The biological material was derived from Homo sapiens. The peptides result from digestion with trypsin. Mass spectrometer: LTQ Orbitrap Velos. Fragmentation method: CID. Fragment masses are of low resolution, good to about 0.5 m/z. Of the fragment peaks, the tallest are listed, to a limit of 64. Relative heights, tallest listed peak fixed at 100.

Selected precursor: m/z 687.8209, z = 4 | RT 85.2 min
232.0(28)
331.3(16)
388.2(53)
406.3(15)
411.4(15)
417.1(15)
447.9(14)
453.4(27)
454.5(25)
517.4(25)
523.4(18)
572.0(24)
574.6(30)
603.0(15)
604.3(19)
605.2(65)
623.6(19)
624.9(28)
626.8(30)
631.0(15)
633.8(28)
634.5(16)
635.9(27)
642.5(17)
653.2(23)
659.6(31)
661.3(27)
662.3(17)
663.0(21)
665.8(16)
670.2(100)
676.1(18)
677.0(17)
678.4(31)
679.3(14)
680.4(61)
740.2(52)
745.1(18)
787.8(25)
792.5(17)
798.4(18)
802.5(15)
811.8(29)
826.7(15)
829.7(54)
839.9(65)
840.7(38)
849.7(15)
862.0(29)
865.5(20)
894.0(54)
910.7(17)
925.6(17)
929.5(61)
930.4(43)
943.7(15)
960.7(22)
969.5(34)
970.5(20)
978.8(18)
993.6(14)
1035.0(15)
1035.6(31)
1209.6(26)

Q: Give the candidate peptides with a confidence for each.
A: HAHLTDTEIM[Oxidation]TLVDETNMYEGVGR
Confidence in the match: 99%

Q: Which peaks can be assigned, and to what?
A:
- 232.0: y2
- 331.3: y3
- 388.2: y4
- 406.3: y7 2+
- 453.4: b8 2+
- 517.4: y5
- 633.8: b11 2+
- 635.9: y11 2+
- 680.4: y6
- 740.2: b13 2+
- 792.5: y14 2+
- 839.9: b22 3+
- 862.0: b15 2+
- 925.6: y8
- 960.7: b17-H2O 2+
- 969.5: b17 2+
- 1035.0: b18 2+
- 1209.6: b21 2+

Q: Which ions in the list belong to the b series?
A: b8, b11, b13, b15, b17, b18, b21 and b22.

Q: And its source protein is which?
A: Prefoldin subunit 1 (PFDN1, O60925), residues 43 to 66.